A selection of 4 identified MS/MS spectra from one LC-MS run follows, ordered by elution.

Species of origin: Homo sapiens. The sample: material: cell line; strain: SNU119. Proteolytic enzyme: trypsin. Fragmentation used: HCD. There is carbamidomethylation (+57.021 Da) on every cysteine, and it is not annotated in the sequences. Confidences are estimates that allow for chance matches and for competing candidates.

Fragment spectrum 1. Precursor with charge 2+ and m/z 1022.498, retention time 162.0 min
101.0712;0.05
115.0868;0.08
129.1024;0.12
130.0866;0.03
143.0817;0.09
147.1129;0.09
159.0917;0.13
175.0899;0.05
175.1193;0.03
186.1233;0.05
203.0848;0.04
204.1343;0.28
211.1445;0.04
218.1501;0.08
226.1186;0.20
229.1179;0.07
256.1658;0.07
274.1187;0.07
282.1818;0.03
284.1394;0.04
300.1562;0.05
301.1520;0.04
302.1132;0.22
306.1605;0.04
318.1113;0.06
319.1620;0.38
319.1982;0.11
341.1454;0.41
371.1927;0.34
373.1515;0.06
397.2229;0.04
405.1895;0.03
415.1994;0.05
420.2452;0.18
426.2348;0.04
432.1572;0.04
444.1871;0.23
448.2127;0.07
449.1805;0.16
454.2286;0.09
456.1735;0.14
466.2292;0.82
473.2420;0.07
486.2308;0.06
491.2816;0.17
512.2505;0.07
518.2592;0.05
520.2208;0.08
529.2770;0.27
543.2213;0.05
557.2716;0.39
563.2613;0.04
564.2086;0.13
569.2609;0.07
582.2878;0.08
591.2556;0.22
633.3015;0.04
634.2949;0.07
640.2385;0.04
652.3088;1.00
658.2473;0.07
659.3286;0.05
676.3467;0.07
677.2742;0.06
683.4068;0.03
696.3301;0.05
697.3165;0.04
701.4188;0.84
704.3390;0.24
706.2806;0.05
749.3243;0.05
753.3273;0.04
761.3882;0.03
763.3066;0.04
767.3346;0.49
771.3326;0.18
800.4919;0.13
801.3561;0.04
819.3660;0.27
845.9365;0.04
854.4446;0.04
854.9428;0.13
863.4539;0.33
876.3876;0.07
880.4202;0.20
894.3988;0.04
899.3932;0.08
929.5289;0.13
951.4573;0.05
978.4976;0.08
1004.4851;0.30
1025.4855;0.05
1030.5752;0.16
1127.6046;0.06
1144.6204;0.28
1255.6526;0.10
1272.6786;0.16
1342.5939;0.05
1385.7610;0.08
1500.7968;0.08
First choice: AMDPQDLQNTEVPIATTAK selected as M+1 (90%)
Intensity explained: 36% | Organism: Homo sapiens
Labelled peaks: 147.1129 = y1 | 218.1501 = y2 | 319.1982 = y3 | 420.2452 = y4 | 491.2816 = y5 | 701.4188 = y7 | 800.4919 = y8 | 929.5289 = y9 | 1030.5752 = y10 | 1144.6204 = y11 | 1272.6786 = y12 | 1385.7610 = y13 | 1500.7968 = y14 | 863.4539 = y16 2+ | 203.0848 = b2 | 318.1113 = b3 | 543.2213 = b5 | 658.2473 = b6 | 771.3326 = b7 | 899.3932 = b8 | 1342.5939 = b12 | 129.1024 = y1-H2O | 130.0866 = y1-NH3 | 683.4068 = y7-H2O | 1255.6526 = y12-NH3 | 854.4446 = y16-H2O 2+ | 854.9428 = y16-NH3 2+ | 640.2385 = b6-H2O | 753.3273 = b7-H2O | 175.0899 = a2 | 282.1818 = internal PIA | 341.1454 = internal DPQ | 454.2286 = internal PQDL | 456.1735 = internal DPQD | 582.2878 = internal PQDLQ | 696.3301 = internal PQDLQN | 101.0712 = immonium Q

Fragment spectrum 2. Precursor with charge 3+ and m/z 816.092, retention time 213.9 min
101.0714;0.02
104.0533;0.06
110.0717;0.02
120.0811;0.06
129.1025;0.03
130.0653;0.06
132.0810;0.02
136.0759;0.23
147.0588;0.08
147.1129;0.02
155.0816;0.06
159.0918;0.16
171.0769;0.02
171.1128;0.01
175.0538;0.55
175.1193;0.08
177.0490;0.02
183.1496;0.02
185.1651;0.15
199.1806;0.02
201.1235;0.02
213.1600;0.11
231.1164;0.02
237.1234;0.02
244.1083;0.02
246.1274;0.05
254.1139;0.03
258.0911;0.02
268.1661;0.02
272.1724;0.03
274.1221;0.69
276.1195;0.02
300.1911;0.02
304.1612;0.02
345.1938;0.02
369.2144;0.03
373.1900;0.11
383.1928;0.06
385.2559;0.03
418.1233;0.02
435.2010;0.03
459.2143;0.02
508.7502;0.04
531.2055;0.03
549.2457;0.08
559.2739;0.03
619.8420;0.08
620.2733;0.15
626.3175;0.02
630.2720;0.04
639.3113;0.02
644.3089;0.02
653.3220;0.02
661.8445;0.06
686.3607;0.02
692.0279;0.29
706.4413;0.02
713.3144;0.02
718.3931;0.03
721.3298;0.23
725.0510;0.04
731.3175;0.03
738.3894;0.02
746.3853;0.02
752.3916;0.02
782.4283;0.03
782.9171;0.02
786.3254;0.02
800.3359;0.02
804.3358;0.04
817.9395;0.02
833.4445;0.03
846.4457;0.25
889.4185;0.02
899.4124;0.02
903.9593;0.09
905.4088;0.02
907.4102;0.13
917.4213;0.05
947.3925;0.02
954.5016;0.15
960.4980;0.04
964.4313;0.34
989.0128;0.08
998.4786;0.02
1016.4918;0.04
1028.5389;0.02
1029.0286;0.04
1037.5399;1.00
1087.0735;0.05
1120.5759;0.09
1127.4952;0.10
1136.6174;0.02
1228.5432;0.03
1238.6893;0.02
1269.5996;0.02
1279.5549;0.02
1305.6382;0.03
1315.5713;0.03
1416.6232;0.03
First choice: (carb)-MVVPGLDGAQIPRDPSQQELPR (99%)
Intensity explained: 55% | Organism: Homo sapiens
Labelled peaks: 175.1193 = y1 | 272.1724 = y2 | 385.2559 = y3 | 954.5016 = y8 | 661.8445 = y11 2+ | 718.3931 = y12 2+ | 817.9395 = y14 2+ | 846.4457 = y15 2+ | 903.9593 = y16 2+ | 960.4980 = y17 2+ | 989.0128 = y18 2+ | 1037.5399 = y19 2+ | 692.0279 = y19 3+ | 1087.0735 = y20 2+ | 725.0510 = y20 3+ | 1136.6174 = y21 2+ | 175.0538 = b1 | 274.1221 = b2 | 373.1900 = b3 | 1028.5389 = y19-H2O 2+ | 1029.0286 = y19-NH3 2+ | 147.0588 = a1 | 246.1274 = a2 | 345.1938 = a3 | 155.0816 = internal PG | 171.1128 = internal GL | 268.1661 = internal PGL | 383.1928 = internal PGLD | 101.0714 = immonium Q | 104.0533 = immonium M

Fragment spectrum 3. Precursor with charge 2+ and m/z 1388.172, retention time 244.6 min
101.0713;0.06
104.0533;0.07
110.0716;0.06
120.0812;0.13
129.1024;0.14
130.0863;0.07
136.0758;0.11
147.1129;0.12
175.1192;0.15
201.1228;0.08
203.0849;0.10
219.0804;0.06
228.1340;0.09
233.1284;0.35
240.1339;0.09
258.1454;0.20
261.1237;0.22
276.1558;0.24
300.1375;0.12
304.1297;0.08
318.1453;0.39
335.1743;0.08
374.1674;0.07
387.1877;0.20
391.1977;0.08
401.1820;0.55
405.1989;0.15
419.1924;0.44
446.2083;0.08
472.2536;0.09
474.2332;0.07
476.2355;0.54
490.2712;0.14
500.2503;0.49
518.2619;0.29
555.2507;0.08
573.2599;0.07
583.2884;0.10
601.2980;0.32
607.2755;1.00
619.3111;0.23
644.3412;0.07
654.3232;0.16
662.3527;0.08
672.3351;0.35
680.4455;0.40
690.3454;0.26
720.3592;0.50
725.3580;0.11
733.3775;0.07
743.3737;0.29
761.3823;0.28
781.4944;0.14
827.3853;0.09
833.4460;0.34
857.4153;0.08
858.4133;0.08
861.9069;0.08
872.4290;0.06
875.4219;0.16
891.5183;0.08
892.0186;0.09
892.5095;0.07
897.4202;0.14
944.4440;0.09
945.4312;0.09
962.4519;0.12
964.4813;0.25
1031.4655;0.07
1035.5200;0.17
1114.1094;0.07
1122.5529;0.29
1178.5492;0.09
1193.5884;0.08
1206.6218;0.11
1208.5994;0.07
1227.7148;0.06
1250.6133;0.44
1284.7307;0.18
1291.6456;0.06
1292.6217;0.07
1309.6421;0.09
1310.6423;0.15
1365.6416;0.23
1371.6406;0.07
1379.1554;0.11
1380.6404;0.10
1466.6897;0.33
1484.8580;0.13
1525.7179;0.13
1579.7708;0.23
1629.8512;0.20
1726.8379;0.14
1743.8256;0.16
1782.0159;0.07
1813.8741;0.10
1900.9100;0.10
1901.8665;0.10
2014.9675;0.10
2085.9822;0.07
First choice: PYGTVTAANSSFLTDGASAMLIMAEEK (99%)
Intensity explained: 73% | Organism: Homo sapiens
Labelled peaks: 147.1129 = y1 | 276.1558 = y2 | 405.1989 = y3 | 476.2355 = y4 | 607.2755 = y5 | 720.3592 = y6 | 833.4460 = y7 | 964.4813 = y8 | 1035.5200 = y9 | 1122.5529 = y10 | 1193.5884 = y11 | 1250.6133 = y12 | 1365.6416 = y13 | 1466.6897 = y14 | 1579.7708 = y15 | 1726.8379 = y16 | 1813.8741 = y17 | 1900.9100 = y18 | 2085.9822 = y20 | 261.1237 = b2 | 318.1453 = b3 | 419.1924 = b4 | 518.2619 = b5 | 619.3111 = b6 | 690.3454 = b7 | 761.3823 = b8 | 875.4219 = b9 | 962.4519 = b10 | 1309.6421 = b13 | 1525.7179 = b15 | 129.1024 = y1-H2O | 130.0863 = y1-NH3 | 258.1454 = y2-H2O | 387.1877 = y3-H2O | 300.1375 = b3-H2O | 401.1820 = b4-H2O | 500.2503 = b5-H2O | 601.2980 = b6-H2O | 672.3351 = b7-H2O | 743.3737 = b8-H2O | 857.4153 = b9-H2O | 944.4440 = b10-H2O | 945.4312 = b10-NH3 | 1178.5492 = b12-H2O | 1292.6217 = b13-NH3 | 233.1284 = a2 | 391.1977 = a4 | 662.3527 = a7 | 1379.1554 = precursor-H2O 2+ | 201.1228 = internal TV | 203.0849 = internal AM | 104.0533 = immonium M | 120.0812 = immonium F | 136.0758 = immonium Y | 858.4133 = b9-H2O iso1

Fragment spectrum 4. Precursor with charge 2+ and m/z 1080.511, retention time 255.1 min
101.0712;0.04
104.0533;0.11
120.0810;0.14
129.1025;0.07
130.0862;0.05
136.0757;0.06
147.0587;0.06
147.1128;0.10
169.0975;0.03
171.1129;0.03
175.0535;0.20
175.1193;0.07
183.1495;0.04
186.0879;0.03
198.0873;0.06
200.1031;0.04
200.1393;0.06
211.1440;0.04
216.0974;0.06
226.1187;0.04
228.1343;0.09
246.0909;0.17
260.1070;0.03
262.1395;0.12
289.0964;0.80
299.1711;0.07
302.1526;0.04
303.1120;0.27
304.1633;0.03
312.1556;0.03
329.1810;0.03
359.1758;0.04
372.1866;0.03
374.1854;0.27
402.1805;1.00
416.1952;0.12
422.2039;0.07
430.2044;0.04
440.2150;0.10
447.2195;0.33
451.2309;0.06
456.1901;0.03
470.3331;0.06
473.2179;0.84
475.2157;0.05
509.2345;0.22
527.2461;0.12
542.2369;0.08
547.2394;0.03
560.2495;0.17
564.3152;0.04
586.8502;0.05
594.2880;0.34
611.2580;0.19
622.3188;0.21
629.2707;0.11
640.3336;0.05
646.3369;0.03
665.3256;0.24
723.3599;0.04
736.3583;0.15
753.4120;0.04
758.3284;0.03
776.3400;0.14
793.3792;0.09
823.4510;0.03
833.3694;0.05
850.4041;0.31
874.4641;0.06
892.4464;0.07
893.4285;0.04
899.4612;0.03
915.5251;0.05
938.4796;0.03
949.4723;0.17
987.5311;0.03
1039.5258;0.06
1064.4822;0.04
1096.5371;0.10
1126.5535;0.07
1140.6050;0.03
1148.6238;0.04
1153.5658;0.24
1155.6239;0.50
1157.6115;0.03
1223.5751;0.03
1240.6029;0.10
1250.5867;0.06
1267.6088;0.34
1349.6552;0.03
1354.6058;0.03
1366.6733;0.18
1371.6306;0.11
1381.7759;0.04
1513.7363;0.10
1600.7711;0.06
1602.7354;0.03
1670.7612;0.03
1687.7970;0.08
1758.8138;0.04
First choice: (carb)-MNLASSFVNGFVNAAFGQDK (90%)
Intensity explained: 64% | Organism: Homo sapiens
Labelled peaks: 147.1128 = y1 | 262.1395 = y2 | 447.2195 = y4 | 594.2880 = y5 | 665.3256 = y6 | 736.3583 = y7 | 850.4041 = y8 | 949.4723 = y9 | 1096.5371 = y10 | 1153.5658 = y11 | 1267.6088 = y12 | 1366.6733 = y13 | 1513.7363 = y14 | 1600.7711 = y15 | 1687.7970 = y16 | 175.0535 = b1 | 289.0964 = b2 | 402.1805 = b3 | 473.2179 = b4 | 560.2495 = b5 | 1064.4822 = b10 | 129.1025 = y1-H2O | 130.0862 = y1-NH3 | 372.1866 = y3-H2O | 1250.5867 = y12-NH3 | 1349.6552 = y13-NH3 | 456.1901 = b4-NH3 | 542.2369 = b5-H2O | 629.2707 = b6-H2O | 776.3400 = b7-H2O | 147.0587 = a1 | 374.1854 = a3 | 186.0879 = internal NA | 200.1393 = internal NL-CO | 228.1343 = internal NL | 299.1711 = internal NLA | 304.1633 = internal GFV | 101.0712 = immonium Q | 104.0533 = immonium M | 120.0810 = immonium F